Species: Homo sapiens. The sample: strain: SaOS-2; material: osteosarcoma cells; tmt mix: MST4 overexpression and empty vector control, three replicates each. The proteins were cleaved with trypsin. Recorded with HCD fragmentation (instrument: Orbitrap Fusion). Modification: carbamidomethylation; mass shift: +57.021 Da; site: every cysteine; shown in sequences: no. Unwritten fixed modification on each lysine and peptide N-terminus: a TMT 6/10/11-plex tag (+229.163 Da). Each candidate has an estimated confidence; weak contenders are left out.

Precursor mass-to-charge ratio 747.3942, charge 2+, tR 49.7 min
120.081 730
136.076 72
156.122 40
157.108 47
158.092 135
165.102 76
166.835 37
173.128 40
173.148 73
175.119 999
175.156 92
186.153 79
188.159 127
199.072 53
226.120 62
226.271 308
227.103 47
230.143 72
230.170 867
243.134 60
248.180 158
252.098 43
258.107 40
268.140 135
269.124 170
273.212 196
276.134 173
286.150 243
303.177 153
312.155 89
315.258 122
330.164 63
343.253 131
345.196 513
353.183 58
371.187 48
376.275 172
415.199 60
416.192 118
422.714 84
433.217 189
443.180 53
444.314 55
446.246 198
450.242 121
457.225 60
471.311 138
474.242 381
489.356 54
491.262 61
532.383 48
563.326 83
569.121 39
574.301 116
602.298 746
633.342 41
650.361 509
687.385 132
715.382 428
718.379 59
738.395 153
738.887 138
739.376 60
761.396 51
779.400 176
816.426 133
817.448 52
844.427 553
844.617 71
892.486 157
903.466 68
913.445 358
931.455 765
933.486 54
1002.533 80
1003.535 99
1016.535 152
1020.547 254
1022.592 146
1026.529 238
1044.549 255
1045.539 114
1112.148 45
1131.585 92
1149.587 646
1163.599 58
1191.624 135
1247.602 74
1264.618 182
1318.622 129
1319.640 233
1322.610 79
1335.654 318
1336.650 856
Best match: DEQLESLFQR
Certainty: almost certain
Lower-ranked matches: none found
Monoisotopic mass: 1492.7725 Da | Precursor error: +0.9 ppm | Share of listed intensity explained: 65% | Backbone bonds with an ion: 9 of 9 | Protein: Eukaryotic translation initiation factor 2 subunit 1 (EIF2S1, P05198) | Protein positions: 124-133 | Protein's organism: Homo sapiens | Measured neutral mass: 1492.774 Da | Residues the ladder does not order: none
Ions assigned:
immonium F	120.081
y1-18	157.108
y1-17	158.092
y1	175.119
intact tag	230.170
internal LE	243.134
internal EQ	258.107
internal FQ	276.134
y2-17	286.150
y2	303.177
internal LES-18	312.155
internal LES	330.164
b1	345.196
y3-17	433.217
a2	446.246
y3	450.242
b2	474.242
y4	563.326
a3	574.301
b3	602.298
y5	650.361
a4	687.385
b4	715.382
p-18^2+	738.395
p-17^2+	738.887
y6-18	761.396
y6	779.400
a5	816.426
b5	844.427
y7	892.486
a6	903.466
b6-18	913.445
b6	931.455
y8-18	1002.533
y8-18 M+1	1003.535
y8	1020.547
b7-18	1026.529
b7	1044.549
y9-18	1131.585
y9	1149.587